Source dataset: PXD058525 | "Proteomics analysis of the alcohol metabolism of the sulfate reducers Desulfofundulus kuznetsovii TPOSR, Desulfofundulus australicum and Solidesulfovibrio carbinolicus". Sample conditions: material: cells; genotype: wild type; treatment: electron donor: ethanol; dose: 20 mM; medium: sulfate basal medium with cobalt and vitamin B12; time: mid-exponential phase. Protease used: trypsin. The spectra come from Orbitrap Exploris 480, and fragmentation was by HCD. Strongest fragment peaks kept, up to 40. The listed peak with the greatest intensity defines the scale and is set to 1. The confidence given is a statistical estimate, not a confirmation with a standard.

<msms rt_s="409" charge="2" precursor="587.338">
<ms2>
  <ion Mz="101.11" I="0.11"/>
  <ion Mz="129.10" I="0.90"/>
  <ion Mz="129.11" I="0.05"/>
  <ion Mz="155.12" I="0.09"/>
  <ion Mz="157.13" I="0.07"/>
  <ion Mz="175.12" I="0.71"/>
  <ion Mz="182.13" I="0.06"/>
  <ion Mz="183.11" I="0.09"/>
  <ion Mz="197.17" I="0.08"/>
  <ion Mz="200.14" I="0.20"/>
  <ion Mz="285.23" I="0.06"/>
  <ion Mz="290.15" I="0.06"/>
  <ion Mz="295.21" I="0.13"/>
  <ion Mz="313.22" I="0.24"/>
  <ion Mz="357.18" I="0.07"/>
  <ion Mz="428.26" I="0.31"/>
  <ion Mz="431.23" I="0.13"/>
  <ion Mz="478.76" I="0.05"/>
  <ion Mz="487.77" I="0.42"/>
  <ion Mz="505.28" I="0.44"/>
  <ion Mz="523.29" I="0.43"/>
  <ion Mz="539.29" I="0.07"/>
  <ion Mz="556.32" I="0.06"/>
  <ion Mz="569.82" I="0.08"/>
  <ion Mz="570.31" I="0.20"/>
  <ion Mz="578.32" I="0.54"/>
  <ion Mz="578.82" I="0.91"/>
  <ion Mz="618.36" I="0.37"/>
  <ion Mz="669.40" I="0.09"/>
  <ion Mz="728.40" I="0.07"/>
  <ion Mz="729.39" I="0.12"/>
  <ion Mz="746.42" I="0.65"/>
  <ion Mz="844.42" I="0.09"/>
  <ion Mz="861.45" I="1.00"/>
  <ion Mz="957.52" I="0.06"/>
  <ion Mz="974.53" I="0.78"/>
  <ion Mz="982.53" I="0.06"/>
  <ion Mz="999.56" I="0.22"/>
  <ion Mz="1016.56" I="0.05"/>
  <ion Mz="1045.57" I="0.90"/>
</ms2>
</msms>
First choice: KAIDQISKDR (prob. 0.99)
Formula: C49H88N16O17; Explained intensity: 81%; Bonds covered: 8 of 9; Source protein: Transcription termination/antitermination protein NusA (nusA, A0A4P6HLR2); Residues whose order the peaks leave open: S7-K8
Assignments:
101.11: a1+
129.11: imm R
175.12: y1+
182.13: b2-H2O+
183.11: b2-NH3+
200.14: b2+
285.23: a3+
290.15: y2+
295.21: b3-H2O+
313.22: b3+
357.18: int. IDQ
428.26: b4+
431.23: y7++
478.76: y8-H2O++
487.77: y8++
505.28: y4+
523.29: y9++
539.29: b5-NH3+
556.32: b5+
578.82: precursor-NH3++
618.36: y5+
669.40: b6+
729.39: y6-NH3+
746.42: y6+
844.42: y7-NH3+
861.45: y7+
974.53: y8+
982.53: b9-NH3+
999.56: b9+
1045.57: y9+